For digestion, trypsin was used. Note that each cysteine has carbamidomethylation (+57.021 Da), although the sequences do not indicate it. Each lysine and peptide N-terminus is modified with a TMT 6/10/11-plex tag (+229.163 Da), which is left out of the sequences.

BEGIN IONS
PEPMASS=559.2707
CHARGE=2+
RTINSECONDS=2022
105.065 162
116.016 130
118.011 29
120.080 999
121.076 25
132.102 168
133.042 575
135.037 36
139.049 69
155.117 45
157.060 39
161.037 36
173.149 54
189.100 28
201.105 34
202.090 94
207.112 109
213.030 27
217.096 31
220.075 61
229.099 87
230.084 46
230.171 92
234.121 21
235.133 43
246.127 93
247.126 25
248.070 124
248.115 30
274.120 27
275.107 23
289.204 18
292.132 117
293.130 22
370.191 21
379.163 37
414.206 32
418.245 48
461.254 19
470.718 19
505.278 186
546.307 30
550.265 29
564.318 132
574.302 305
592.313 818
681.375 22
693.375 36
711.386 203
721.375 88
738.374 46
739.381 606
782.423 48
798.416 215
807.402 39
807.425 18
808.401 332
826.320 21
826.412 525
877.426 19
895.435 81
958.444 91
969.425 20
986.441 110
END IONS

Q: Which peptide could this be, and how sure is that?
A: STSSFSCL (99%)

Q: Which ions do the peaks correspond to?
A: Imm-F (120.080); b4 (592.313); b5 (739.381); Imm-C(cam) (133.042); b6 (826.412); b6-H2O (808.401); b4-H2O (574.302); a6 (798.416); a5 (711.386); b3 (505.278); y1 (132.102); a4 (564.318); internal SC (248.070); y2 (292.132); b7 (986.441); cleaved tag (230.171); a7 (958.444); b5-H2O (721.375); internal SC-CO (220.075); b2 (418.245); y3 (379.163); p-H2O++ (550.265); y2-H2O (274.120); a1 (289.204)

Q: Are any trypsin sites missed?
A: None were missed.

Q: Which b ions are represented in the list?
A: b2, b3, b4, b5, b6 and b7.

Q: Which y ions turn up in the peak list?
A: y1, y2 and y3.

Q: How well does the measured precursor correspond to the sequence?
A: The mass error is -5.0 ppm, as the calculated m/z is 559.2735.